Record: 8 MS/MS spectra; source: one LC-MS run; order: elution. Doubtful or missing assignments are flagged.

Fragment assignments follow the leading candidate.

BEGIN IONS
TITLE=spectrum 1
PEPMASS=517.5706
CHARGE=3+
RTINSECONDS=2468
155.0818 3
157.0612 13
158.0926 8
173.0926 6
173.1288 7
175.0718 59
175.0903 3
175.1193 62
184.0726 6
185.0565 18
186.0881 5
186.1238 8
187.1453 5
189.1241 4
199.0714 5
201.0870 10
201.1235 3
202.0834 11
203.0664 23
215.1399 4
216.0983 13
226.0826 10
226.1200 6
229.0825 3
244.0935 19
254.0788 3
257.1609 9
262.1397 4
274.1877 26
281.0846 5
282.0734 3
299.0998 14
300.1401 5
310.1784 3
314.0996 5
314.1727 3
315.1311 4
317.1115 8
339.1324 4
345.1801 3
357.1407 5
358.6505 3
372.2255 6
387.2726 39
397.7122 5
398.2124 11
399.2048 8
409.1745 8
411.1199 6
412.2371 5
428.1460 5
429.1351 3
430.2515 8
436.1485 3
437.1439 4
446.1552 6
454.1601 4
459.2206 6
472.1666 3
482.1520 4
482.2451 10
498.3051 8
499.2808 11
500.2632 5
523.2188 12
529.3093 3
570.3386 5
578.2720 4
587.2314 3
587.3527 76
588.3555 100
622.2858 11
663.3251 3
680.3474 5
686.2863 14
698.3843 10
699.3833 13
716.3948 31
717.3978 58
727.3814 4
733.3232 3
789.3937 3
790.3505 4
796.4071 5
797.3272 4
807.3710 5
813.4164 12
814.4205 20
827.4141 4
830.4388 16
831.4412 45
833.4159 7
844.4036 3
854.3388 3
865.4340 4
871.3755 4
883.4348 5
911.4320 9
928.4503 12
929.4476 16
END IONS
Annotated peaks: 262.1397 is y_2 +DK, 409.1745 is y_3 +M[Oxidation], 523.2188 is y_4 +N, 686.2863 is y_5 +Y, 871.3755 is y_7 +GQ, 430.2515 is b_3 +K[Carbamidomethyl]ML, 680.3474 is b_5 +SY, 865.4340 is b_7 +GQ, 345.1801 is y_3-CH4SO, 459.2206 is y_4-CH4SO, 622.2858 is y_5-CH4SO, 797.3272 is y_6-NH3, 807.3710 is y_7-CH4SO, 854.3388 is y_7-NH3, 300.1401 is b_2-NH3, 412.2371 is b_3-H2O, 499.2808 is b_4-H2O, 500.2632 is b_4-NH3, 663.3251 is b_5-NH3
Best match: K[Carbamidomethyl]MLSYGQYNM[Oxidation]DK - unlikely or [Carbamidomethyl]-KMLSYGQYNM[Oxidation]DK - unlikely
The site of the modification is ambiguous.

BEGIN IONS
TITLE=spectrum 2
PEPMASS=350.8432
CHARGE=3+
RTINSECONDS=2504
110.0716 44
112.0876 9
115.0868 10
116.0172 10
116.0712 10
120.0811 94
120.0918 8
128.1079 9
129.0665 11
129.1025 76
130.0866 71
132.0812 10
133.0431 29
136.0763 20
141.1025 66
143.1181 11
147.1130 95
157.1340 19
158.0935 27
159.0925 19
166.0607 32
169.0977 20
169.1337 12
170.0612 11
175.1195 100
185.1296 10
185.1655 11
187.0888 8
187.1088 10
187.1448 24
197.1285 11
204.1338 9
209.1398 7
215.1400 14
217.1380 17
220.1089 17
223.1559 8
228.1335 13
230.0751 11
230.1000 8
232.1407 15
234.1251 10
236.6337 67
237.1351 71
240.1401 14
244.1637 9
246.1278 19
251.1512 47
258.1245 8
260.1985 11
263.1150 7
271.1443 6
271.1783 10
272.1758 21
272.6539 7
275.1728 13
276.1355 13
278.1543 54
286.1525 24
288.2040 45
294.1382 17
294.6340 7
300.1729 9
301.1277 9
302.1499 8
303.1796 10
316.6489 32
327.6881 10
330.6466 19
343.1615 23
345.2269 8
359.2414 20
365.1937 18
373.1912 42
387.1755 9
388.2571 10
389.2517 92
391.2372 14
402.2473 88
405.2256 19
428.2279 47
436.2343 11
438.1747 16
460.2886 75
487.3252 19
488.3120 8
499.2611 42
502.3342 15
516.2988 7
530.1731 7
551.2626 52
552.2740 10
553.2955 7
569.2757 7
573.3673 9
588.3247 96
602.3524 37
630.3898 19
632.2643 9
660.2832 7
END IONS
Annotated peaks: 147.1130 is y_1 +K, 278.1543 is y_2 +M, 391.2372 is y_3 +I, 551.2626 is y_4 +C[Carbamidomethyl], 276.1355 is b_2 +M[Oxidation]K, 387.1755 is b_3 +E[Dehydrated], 660.2832 is b_5 +LC[Carbamidomethyl], 330.6466 is b_5++, 129.1025 is y_1-H2O, 130.0866 is y_1-NH3, 258.1245 is b_2-H2O, 133.0431 is C(cam) immonium
Best match: M[Oxidation]KE[Dehydrated]LC[Carbamidomethyl]IMK - possible

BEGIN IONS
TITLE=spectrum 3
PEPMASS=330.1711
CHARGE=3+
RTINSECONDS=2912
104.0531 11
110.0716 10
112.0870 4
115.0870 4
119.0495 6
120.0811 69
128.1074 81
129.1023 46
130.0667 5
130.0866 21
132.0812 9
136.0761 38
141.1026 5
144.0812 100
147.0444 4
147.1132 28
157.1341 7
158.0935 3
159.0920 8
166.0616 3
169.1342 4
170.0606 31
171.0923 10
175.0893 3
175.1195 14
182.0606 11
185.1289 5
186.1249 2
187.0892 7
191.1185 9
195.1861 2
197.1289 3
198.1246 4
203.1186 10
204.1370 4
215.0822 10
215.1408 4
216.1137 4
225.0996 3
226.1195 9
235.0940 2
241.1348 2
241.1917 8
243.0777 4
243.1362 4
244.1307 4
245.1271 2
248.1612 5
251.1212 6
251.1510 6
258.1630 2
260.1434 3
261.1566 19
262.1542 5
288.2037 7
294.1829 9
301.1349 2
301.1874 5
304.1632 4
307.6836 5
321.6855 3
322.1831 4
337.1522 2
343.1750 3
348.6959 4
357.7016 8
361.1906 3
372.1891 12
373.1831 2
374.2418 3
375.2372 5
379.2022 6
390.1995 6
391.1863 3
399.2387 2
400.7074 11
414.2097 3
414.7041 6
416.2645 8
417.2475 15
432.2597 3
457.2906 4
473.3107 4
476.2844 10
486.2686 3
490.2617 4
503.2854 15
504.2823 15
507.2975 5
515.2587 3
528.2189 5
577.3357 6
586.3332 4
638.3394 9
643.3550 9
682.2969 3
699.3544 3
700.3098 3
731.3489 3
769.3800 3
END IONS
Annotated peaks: 147.1132 is y_1 +K, 248.1612 is y_2 +T, 379.2022 is y_3 +M, 507.2975 is y_4 +K, 638.3394 is y_5 +M, 769.3800 is y_6 +M, 129.1023 is y_1-H2O, 130.0866 is y_1-NH3, 361.1906 is y_3-H2O, 191.1185 is a_2, 104.0531 is M immonium, 120.0811 is F immonium
Best match: AFMMKMTK isolated at M+1 - probable
Theoretical neutral mass: 986.4752 Da; Bonds covered: 6 of 7; Residues whose order the peaks leave open: A1-F2

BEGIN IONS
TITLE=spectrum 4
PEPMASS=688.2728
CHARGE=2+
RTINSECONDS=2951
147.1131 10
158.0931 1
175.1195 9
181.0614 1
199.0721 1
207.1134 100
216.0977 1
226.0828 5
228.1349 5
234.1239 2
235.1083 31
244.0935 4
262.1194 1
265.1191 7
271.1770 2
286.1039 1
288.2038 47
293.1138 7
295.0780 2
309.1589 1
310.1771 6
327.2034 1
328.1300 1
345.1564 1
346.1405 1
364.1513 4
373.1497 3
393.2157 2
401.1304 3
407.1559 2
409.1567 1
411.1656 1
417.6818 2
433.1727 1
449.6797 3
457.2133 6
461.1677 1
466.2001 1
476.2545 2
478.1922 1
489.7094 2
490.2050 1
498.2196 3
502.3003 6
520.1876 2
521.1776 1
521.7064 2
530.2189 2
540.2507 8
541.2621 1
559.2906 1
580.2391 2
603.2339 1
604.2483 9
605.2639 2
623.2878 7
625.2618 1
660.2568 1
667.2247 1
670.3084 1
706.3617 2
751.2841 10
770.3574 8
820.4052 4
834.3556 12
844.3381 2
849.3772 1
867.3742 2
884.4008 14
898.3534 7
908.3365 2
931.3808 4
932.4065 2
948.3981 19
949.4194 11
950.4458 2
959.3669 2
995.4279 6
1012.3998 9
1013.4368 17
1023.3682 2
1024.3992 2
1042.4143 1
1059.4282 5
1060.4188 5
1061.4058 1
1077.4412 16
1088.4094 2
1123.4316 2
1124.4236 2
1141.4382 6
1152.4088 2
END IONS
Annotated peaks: 147.1131 is y_1 +K, 310.1771 is y_2 +Y, 604.2483 is y_4 +MM[Dioxidation], 751.2841 is y_5 +M[Oxidation], 898.3534 is y_6 +F, 449.6797 is y_6++, 1012.3998 is y_7 +N, 1141.4382 is y_8 +E, 235.1083 is b_2 +AY, 364.1513 is b_3 +E, 478.1922 is b_4 +N, 625.2618 is b_5 +F, 834.3556 is y_6-CH4SO, 417.6818 is y_6-CH4SO++, 948.3981 is y_7-CH4SO, 1077.4412 is y_8-CH4SO, 1123.4316 is y_8-H2O, 346.1405 is b_3-H2O, 461.1677 is b_4-NH3, 207.1134 is a_2, 407.1559 is int. YEN, 409.1567 is int. NFM[Oxidation]
Best match: AYENFM[Oxidation]MM[Dioxidation]YK - possible or AYENFM[Oxidation]M[Dioxidation]MYK - unlikely or AYENFMM[Dioxidation]M[Oxidation]YK - unlikely
The site of the modification is ambiguous.

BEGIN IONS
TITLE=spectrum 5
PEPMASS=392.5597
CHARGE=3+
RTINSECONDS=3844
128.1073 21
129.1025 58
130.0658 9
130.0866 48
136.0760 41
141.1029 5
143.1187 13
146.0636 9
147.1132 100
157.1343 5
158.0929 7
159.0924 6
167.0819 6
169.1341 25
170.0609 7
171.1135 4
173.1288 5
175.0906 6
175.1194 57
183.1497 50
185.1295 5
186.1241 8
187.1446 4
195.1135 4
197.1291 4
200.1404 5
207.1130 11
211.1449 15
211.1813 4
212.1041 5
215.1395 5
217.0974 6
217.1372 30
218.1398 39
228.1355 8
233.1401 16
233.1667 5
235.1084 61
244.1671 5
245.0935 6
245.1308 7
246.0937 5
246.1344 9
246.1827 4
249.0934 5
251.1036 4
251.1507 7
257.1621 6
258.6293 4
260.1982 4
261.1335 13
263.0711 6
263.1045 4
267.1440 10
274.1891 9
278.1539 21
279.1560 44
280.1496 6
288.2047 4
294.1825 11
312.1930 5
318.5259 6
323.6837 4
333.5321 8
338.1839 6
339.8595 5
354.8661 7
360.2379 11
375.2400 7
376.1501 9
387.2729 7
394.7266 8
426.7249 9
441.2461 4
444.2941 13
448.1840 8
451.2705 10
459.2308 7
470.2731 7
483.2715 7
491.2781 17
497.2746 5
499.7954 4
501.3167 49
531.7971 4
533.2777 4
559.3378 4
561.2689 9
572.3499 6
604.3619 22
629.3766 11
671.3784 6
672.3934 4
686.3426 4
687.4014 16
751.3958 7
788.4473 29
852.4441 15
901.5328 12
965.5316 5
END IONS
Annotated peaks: 175.1194 is y_1 +R, 360.2379 is y_2 +K[Carbamidomethyl], 491.2781 is y_3 +M, 604.3619 is y_4 +L, 751.3958 is y_5 +M[Oxidation], 852.4441 is y_6 +T, 426.7249 is y_6++, 965.5316 is y_7 +L, 483.2715 is y_7++, 531.7971 is y_8++ +P, 354.8661 is y_8+++, 211.1449 is b_2 +IP, 158.0929 is y_1-NH3, 687.4014 is y_5-CH4SO, 788.4473 is y_6-CH4SO, 394.7266 is y_6-CH4SO++, 901.5328 is y_7-CH4SO, 451.2705 is y_7-CH4SO++, 499.7954 is y_8-CH4SO++, 183.1497 is a_2
Best match: IPLTM[Oxidation]LMK[Carbamidomethyl]R - likely

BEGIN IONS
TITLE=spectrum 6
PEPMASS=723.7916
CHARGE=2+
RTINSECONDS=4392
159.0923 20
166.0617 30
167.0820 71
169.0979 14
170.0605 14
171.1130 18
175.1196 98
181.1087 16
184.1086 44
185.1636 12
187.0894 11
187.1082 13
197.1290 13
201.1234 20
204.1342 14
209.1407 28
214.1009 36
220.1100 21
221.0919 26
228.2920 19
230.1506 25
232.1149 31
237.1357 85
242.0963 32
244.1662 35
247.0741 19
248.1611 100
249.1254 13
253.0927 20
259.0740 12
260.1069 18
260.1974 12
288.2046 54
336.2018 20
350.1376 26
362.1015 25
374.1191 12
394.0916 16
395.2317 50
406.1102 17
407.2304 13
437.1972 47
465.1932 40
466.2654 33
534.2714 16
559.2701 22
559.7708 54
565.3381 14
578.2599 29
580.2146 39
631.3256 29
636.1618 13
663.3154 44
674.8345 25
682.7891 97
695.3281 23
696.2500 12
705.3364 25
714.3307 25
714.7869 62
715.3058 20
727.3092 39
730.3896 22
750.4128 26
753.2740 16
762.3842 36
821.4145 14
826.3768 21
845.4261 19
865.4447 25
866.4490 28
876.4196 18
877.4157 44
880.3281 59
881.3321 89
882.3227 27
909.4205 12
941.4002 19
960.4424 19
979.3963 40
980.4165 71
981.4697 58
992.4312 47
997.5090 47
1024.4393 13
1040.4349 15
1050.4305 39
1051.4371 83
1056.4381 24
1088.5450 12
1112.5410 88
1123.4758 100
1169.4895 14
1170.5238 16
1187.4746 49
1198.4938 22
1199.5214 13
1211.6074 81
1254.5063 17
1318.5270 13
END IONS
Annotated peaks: 175.1196 is y_1 +R, 288.2046 is y_2 +I, 727.3092 is y_5 +EM[Oxidation]M[Dioxidation], 826.3768 is y_6 +V, 941.4002 is y_7 +D, 1056.4381 is y_8 +D, 1187.4746 is y_9 +M, 1318.5270 is y_10 +M, 260.1069 is b_2 +QM, 534.2714 is y_4-CH4SO, 663.3154 is y_5-CH4SO, 762.3842 is y_6-CH4SO, 877.4157 is y_7-CH4SO, 992.4312 is y_8-CH4SO, 1123.4758 is y_9-CH4SO, 242.0963 is b_2-H2O, 374.1191 is b_3-NH3, 232.1149 is a_2, 714.7869 is precursor-H2O++
Best match: QMMDDVEM[Oxidation]M[Dioxidation]IR - unlikely or QMM[Dioxidation]DDVEM[Oxidation]MIR - unlikely
The site of the modification is ambiguous.

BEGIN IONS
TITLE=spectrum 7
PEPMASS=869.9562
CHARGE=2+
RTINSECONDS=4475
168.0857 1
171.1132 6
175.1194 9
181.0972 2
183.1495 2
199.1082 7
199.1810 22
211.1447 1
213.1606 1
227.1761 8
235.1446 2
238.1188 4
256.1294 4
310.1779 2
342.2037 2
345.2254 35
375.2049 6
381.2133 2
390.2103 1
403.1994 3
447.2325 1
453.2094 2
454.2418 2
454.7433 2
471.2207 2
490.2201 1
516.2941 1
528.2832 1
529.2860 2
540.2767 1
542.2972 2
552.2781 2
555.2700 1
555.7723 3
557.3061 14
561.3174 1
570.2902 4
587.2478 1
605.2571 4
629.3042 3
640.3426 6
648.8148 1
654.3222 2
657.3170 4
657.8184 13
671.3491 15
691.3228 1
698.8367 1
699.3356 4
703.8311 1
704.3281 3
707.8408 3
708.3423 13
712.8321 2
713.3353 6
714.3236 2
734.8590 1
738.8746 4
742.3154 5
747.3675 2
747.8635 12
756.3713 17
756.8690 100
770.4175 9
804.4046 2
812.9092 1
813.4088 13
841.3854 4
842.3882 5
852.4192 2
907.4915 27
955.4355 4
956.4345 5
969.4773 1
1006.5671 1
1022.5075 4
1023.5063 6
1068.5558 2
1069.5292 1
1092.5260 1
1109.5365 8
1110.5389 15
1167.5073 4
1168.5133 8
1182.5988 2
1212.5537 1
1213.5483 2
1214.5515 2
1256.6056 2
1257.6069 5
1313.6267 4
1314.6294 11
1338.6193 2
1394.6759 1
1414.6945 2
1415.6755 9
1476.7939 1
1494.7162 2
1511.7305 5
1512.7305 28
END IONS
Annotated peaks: 175.1194 is y_1 +R, 345.2254 is y_3 +GI, 557.3061 is y_5 +PD, 671.3491 is y_6 +N, 770.4175 is y_7 +V, 454.2418 is y_8++ +H, 1022.5075 is y_9 +D, 1109.5365 is y_10 +S, 555.2700 is y_10++, 1256.6056 is y_11 +F, 1313.6267 is y_12 +G, 657.3170 is y_12++, 707.8408 is y_13++ +T, 1511.7305 is y_14 +P, 756.3713 is y_14++, 812.9092 is y_15++ +L, 227.1761 is b_2 +IL, 540.2767 is y_5-NH3, 654.3222 is y_6-NH3, 698.8367 is y_13-H2O++, 747.3675 is y_14-H2O++, 813.4088 is b_8-H2O, 199.1810 is a_2, 238.1188 is int. PTG-H2O, 256.1294 is int. PTG, 403.1994 is int. PTGF, 605.2571 is int. PTGFSD, 454.7433 is y_8++ 13C, 555.7723 is y_10++ 13C, 657.8184 is y_12++ 13C, 699.3356 is y_13-H2O++ 13C, 708.3423 is y_13++ 13C, 747.8635 is y_14-H2O++ 13C, 756.8690 is y_14++ 13C, 1023.5063 is y_9 13C, 1110.5389 is y_10 13C, 1257.6069 is y_11 13C, 1314.6294 is y_12 13C, 1512.7305 is y_14 13C
Best match: ILPTGFSDHVNPDGIR isolated at M+1 - confident
Theoretical neutral mass: 1736.8846 Da; Bonds covered: 13 of 15; Residues whose order the peaks leave open: P12-D13, G14-I15

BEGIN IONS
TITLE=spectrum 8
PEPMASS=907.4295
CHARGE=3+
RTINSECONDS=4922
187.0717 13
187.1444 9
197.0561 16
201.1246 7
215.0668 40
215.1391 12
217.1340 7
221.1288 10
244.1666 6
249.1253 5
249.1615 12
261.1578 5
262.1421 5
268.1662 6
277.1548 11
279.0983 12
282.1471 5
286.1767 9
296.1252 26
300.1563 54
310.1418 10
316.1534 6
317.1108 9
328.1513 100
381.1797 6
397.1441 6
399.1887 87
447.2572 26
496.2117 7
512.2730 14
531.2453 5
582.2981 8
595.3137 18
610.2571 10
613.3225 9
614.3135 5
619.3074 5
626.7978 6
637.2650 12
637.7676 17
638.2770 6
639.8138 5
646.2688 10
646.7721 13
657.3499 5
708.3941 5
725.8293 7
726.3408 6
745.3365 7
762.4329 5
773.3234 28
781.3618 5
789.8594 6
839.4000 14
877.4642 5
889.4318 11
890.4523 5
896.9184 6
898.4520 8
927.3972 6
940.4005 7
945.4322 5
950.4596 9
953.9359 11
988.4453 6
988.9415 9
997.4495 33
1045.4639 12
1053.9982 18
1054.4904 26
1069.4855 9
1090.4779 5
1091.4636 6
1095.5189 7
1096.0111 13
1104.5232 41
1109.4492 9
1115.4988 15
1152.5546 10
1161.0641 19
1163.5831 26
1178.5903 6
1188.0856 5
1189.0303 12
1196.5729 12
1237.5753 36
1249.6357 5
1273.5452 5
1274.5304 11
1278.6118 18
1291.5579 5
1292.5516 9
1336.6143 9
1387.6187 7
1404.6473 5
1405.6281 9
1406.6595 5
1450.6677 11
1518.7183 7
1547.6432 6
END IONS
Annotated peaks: 262.1421 is y_2 +DK, 447.2572 is y_4 +GK, 619.3074 is y_6 +GD, 950.4596 is y_9 +PAY, 1163.5831 is y_11 +GR, 582.2981 is y_11++, 1278.6118 is y_12 +D, 639.8138 is y_12++, 1450.6677 is y_14 +GD, 725.8293 is y_14++, 789.8594 is y_15++ +Q, 839.4000 is y_16++ +V, 896.9184 is y_17++ +D, 953.9359 is y_18++ +N, 997.4495 is y_19++ +S, 1053.9982 is y_20++ +L, 1104.5232 is y_21++ +T, 1161.0641 is y_22++ +L, 1196.5729 is y_23++ +A, 614.3135 is b_6, 781.3618 is y_15-NH3++, 945.4322 is y_18-NH3++, 988.4453 is y_19-H2O++, 988.9415 is y_19-NH3++, 1045.4639 is y_20-NH3++, 1095.5189 is y_21-H2O++, 1096.0111 is y_21-NH3++, 1152.5546 is y_22-NH3++, 1188.0856 is y_23-NH3++, 268.1662 is int. ALT-H2O, 286.1767 is int. ALT, 317.1108 is int. SND
Best match: [Carbamyl]-DGLALTLSNDVQGDDGRPAYGDGKDK - possible

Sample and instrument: The sample derives from Bombyx mori. The sample: material: whole animal; time: pupa, day 3 post-pupation; stage: pupa. enzyme=trypsin. Spectra from Orbitrap Exploris 480, fragmentation method HCD.